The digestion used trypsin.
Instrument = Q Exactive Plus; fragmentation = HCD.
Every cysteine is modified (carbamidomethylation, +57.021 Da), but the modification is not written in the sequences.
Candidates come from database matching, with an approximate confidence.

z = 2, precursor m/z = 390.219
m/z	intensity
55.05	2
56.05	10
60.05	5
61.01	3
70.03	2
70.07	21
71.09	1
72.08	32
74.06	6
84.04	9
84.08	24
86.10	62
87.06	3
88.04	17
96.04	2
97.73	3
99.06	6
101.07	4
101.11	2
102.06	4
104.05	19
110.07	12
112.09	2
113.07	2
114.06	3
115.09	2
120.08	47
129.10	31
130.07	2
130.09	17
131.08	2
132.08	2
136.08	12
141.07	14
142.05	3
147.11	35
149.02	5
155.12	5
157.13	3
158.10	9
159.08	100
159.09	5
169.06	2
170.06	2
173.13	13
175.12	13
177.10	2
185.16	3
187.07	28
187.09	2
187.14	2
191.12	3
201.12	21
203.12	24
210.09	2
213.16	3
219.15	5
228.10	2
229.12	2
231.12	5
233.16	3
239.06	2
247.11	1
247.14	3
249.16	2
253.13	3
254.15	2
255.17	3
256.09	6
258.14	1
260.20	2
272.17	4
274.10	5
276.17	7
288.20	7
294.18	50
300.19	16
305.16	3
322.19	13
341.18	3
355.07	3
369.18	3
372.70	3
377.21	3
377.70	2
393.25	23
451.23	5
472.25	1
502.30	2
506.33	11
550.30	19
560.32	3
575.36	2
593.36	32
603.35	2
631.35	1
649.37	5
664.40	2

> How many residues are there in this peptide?
It has 7 residues.

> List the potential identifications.
DASLVFK
Probability correct: 0.99

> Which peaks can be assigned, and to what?
  60.05 immonium S
  72.08 immonium V
  84.08 immonium K-NH3
  86.10 immonium L/I
  88.04 a1
  101.11 immonium K
  120.08 immonium F
  129.10 y1-H2O
  130.09 y1-NH3
  147.11 y1
  159.08 a2
  169.06 b2-H2O
  173.13 int SL-CO
  185.16 int LV-CO
  187.07 b2
  201.12 int SL
  213.16 int LV
  219.15 int VF-CO
  247.14 int VF
  256.09 b3-H2O
  274.10 b3
  276.17 y2-H2O
  294.18 y2
  300.19 int SLV
  369.18 b4-H2O
  393.25 y3
  506.33 y4
  575.36 y5-H2O
  593.36 y5
  664.40 y6

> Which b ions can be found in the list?
b2 and b3.

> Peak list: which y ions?
y1, y2, y3, y4, y5 and y6.

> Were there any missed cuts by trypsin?
None.

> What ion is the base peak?
The ion at m/z 159.08 is a2, corresponding to the first 2 residues (DA), charge 1+, minus CO.